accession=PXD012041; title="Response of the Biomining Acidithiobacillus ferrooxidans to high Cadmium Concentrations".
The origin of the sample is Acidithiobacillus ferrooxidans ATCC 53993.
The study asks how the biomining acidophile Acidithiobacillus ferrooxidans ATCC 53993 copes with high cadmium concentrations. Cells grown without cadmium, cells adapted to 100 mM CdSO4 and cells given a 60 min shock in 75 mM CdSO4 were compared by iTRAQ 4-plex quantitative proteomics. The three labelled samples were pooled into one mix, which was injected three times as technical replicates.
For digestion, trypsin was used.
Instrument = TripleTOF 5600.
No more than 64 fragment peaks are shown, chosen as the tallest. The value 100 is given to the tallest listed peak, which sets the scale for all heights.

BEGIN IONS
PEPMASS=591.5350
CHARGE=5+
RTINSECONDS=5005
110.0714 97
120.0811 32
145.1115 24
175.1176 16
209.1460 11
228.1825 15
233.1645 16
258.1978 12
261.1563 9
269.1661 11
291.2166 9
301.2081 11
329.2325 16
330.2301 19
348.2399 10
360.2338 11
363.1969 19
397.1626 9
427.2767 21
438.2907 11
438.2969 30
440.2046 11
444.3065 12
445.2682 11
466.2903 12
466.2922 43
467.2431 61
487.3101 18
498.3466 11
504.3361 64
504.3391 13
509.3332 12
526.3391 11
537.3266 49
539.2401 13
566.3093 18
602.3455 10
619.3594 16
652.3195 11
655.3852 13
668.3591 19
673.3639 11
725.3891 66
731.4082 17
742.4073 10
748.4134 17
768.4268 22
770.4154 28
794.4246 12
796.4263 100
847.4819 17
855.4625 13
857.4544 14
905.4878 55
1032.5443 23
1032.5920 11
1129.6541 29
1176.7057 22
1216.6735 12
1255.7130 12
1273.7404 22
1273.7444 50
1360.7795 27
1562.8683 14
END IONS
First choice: [+144.1021]-LAHAMGAHVVLFTTSPGK[+144.1021]VEDGK[+144.1021]R
Conf.: 0.99
Modified residues: an iTRAQ 4-plex tag on the N-terminus, an iTRAQ 4-plex tag on K18 and an iTRAQ 4-plex tag on K23 | Formula: C123[13C]9H217N36[15N]3O35S | Mass error: +1.8 ppm | Explained intensity: 69% | Order taken from the database: G17-K18, G22-K23
Peak assignments: 110.0714 imm(H), 120.0811 imm(F), 175.1176 y1, 258.1978 b1, 269.1661 b4++, 329.2325 b2, 363.1969 b6++, 397.1626 HAMG internal, 427.2767 PGK[+144.1021] internal, 438.2969 a3, 466.2903 b3, 467.2431 b8++, 487.3101 y3-NH3, 504.3361 y3, 509.3332 a4, 537.3266 b4, 566.3093 b10++, 602.3455 y4-NH3, 619.3594 y4, 655.3852 PGK[+144.1021]VE internal, 668.3591 b5, 725.3891 b6, 731.4082 y11++, 748.4134 y5, 768.4268 a7, 770.4154 PGK[+144.1021]VED internal, 796.4263 b7, 847.4819 y6, 855.4625 y13++, 1032.5443 b9, 1176.7057 y8, 1216.6735 b21-H2O++, 1255.7130 y9-H2O, 1273.7444 y9, 1360.7795 y10, 1562.8683 y12